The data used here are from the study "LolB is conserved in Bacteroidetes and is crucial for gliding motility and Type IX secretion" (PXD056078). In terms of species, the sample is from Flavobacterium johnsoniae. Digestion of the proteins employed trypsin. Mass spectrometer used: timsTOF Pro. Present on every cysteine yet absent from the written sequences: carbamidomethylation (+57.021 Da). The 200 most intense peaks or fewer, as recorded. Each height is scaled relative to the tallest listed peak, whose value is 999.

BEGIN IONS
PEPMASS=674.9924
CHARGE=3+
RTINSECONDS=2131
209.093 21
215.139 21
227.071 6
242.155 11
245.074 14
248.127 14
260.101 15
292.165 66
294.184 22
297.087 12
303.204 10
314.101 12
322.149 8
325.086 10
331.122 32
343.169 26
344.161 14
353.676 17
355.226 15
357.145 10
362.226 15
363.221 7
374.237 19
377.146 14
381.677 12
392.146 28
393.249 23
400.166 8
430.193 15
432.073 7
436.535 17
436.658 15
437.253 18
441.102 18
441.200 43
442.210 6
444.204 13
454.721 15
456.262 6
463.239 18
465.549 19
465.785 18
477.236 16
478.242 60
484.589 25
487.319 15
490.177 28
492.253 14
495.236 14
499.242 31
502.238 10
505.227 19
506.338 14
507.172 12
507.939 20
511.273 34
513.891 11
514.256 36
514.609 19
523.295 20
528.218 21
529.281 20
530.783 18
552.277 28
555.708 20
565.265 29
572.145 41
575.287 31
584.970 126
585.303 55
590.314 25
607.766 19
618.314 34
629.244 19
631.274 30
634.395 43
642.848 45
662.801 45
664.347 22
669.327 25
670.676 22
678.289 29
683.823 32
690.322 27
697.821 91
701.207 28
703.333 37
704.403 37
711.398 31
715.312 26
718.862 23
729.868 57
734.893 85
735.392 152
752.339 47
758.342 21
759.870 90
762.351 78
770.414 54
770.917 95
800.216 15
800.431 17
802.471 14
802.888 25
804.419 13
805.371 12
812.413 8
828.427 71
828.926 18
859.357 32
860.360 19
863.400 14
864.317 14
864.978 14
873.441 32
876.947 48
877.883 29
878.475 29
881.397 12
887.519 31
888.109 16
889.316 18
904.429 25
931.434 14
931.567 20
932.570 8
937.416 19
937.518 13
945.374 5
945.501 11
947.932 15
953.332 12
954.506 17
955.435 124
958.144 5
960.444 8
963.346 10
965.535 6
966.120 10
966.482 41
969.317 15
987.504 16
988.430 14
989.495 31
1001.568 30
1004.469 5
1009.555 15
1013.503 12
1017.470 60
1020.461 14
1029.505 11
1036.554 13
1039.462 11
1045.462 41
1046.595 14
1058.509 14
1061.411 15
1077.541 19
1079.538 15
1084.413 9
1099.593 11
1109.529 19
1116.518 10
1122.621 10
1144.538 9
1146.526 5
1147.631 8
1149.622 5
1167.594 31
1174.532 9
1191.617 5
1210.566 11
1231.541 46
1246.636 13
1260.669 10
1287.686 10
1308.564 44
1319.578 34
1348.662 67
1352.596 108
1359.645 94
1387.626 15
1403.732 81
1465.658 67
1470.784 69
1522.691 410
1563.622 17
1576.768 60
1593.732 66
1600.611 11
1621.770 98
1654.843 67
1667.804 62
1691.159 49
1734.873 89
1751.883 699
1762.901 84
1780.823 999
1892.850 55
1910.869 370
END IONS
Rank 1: LEDFDNDEDKVIQDSLK 0.85
PTMs: none | Share of listed intensity explained: 19% | Bond coverage: 7 of 16 | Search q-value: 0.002 | Protein: Cytokinin riboside 5'-monophosphate phosphoribohydrolase (SAMN05444388_11424, A0A1M5UKM3) | Position in protein: 3-19 | Neutral mass: 2021.955 Da | Order not fixed by the main ion series: D3-F4, D5-E8, V11-I12, Q13-K17
Ions assigned:
m/z 215.139: a2
m/z 331.122: internal-QDS
m/z 377.146: internal-FDN
m/z 392.146: internal-EDF
m/z 465.785: y8 2+
m/z 477.236: a4
m/z 505.227: b4
m/z 507.172: internal-EDFD
m/z 523.295: y9 2+
m/z 590.314: y5
m/z 759.870: y13 2+
m/z 802.471: y7
m/z 955.435: y16 2+
m/z 1780.823: y15
m/z 1892.850: y16-NH3
Likely interfering peptide: YKWSVSGDREDAAGVPDAPSHFQHTAGLVFK, 5+, precursor 675.33. Ions: b2 292.165, y3 393.249, b3 478.242, y6 634.395, b5 664.347, y10 1147.631, b14 1522.691, y16 1751.883